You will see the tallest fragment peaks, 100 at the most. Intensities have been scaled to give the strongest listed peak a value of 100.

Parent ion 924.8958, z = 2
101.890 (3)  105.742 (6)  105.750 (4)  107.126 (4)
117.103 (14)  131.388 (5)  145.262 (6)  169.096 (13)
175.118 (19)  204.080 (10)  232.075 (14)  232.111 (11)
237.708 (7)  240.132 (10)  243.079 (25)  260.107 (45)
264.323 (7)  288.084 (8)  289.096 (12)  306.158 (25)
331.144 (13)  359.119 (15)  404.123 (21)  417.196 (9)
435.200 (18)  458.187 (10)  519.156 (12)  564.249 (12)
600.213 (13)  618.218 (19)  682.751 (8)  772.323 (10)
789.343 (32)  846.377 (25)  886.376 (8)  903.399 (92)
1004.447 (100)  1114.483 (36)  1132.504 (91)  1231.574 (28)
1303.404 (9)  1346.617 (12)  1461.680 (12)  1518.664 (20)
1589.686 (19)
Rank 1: VC(cam)AGDDVQTGGPGAEEMR
Conf.: very strong
Mods: carbamidomethylation on C2
Theoretical neutral mass: 1847.7778 Da
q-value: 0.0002
Peaks accounted for: 175.12 -> y1, 204.08 -> C(cam)A-CO internal, 232.08 -> C(cam)A internal, 232.11 -> a2, 260.11 -> b2, 288.08 -> GDD internal, 289.10 -> C(cam)AG internal, 306.16 -> y2, 331.14 -> b3, 359.12 -> AGDD internal, 404.12 -> C(cam)AGD internal, 417.20 -> y3-H2O, 435.20 -> y3, 458.19 -> DDVQ internal, 564.25 -> y4, 600.21 -> b6-H2O, 618.22 -> b6, 772.32 -> y7-NH3, 846.38 -> y8, 886.38 -> y9-NH3, 903.40 -> y9, 1004.45 -> y10, 1114.48 -> y11-H2O, 1132.50 -> y11, 1231.57 -> y12, 1518.66 -> y15, 1589.69 -> y16

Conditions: The protease here was trypsin. Recorded on Orbitrap Fusion Lumos.